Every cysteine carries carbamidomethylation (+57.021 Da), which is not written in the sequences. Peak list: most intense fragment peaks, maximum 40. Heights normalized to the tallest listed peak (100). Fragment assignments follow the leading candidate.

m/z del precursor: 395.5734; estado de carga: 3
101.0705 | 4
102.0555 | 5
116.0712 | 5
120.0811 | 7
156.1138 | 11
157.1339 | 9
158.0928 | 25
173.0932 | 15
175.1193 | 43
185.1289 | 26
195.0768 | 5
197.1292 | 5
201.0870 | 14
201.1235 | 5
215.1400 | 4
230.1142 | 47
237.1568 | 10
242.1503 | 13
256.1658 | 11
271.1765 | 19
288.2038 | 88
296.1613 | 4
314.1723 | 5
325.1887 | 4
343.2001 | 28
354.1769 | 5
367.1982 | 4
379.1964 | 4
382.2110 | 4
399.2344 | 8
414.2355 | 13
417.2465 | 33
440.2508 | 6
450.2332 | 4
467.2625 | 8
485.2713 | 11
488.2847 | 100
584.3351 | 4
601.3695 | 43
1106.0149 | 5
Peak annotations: 175.1193: y1 +R, 288.2038: y2 +L, 417.2465: y3 +E, 488.2847: y4 +A, 601.3695: y5 +L, 230.1142: b2 +TQ, 343.2001: b3 +L, 414.2355: b4 +A, 485.2713: b5 +A, 158.0928: y1-NH3, 271.1765: y2-NH3, 399.2344: y3-H2O, 325.1887: b3-H2O, 467.2625: b5-H2O, 157.1339: int(LA-CO), 173.0932: int(AE-CO), 185.1289: int(LA), 201.0870: int(AE), 242.1503: int(QL), 256.1658: int(LAA), 296.1613: int(LAE-H2O), 314.1723: int(LAE), 101.0705: imm Q, 102.0555: imm E
Best candidate: TQLAAVLAELR
Confidence: firm, 99%
Close rivals: nothing close
Mods: none
Molecular formula: C52H93N15O16
Calculated monoisotopic mass: 1183.6925 Da
Precursor mass error: +5.0 ppm
Intensity explained: 87%
Protein: Tetratricopeptide repeat protein (HMPREF9195_01420, A0AA87TEQ9)
Location: 257-267
Observed mass: 1183.698 Da
Order not shown by the fragments: T1-Q2

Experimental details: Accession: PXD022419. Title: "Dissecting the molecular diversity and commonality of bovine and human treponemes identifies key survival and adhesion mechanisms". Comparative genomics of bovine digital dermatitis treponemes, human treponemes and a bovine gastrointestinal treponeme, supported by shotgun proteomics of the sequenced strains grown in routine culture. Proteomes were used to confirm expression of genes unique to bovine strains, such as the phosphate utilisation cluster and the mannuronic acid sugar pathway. Digestion protease: trypsin. Instrument of acquisition: Q Exactive.